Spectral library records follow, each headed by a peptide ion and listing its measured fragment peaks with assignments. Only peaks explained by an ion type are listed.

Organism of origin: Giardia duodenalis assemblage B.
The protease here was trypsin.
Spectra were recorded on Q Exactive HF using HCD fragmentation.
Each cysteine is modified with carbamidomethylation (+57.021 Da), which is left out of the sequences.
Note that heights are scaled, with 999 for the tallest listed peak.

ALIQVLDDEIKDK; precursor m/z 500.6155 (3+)
129.102  711 <y1-18>
147.113  187 <y1>
157.134  999 <a2>
185.129  474 <b2>
262.140  176 <y2>
390.233  178 <y3>
537.789  149 <y9^2+>
592.808  296 <y10-18^2+>
593.305  307 <y10-17^2+>
747.384  182 <y6>
862.412  361 <y7>
975.501  372 <y8>
1074.560  269 <y9>
Reliability: 99%

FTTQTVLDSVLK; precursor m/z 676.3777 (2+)
101.072  198 <immonium Q>
120.081  999 <immonium F>
129.102  336 <y1-18>
130.086  144 <y1-17>
147.113  333 <y1>
221.128  537 <a2>
231.113  318 <b2-18>
249.123  321 <b2>
260.198  152 <y2>
313.151  89 <TTQ-18 internal>
331.164  87 <TTQ internal>
332.160  195 <b3-18>
446.296  193 <y4>
492.789  91 <y9-18^2+>
543.317  262 <y5-18>
561.332  203 <y5>
674.410  431 <y6>
773.479  281 <y7>
874.524  625 <y8>
1002.580  180 <y9>
1103.633  256 <y10>
Reliability: 99%

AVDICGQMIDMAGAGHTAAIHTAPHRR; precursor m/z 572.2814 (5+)
201.123  688 <DI-28 internal>
218.059  140 <CG internal>
219.079  518 <DM-28 internal>
229.118  336 <DI internal>
247.074  357 <DM internal>
274.122  109 <IC internal>
286.139  542 <b3>
317.126  129 <GQM internal>
318.112  89 <DMA internal>
331.143  71 <ICG internal>
346.117  526 <CGQ internal>
360.159  285 <MID internal>
371.228  200 <a4>
389.148  133 <DIC internal>
399.223  161 <b4>
446.169  125 <DICG internal>
456.583  104 <y12^3+>
475.591  128 <y13^3+>
499.270  158 <y14^3+>
518.278  673 <y15^3+>
541.957  815 <y16^3+>
559.251  120 <b5>
585.638  457 <y17^3+>
607.333  72 <y11-17^2+>
615.845  481 <y11^2+>
623.981  592 <y18^3+>
661.674  204 <y19^3+>
684.374  239 <y12^2+>
712.883  635 <y13^2+>
727.306  68 <b7-17>
744.333  378 <b7>
748.402  200 <y14^2+>
768.397  115 <y15-17^2+>
776.913  999 <y15^2+>
803.918  87 <y16-17^2+>
812.432  926 <y16^2+>
875.368  234 <b8>
877.953  327 <y17^2+>
935.465  645 <y18^2+>
992.001  127 <y19^2+>
Reliability: 99%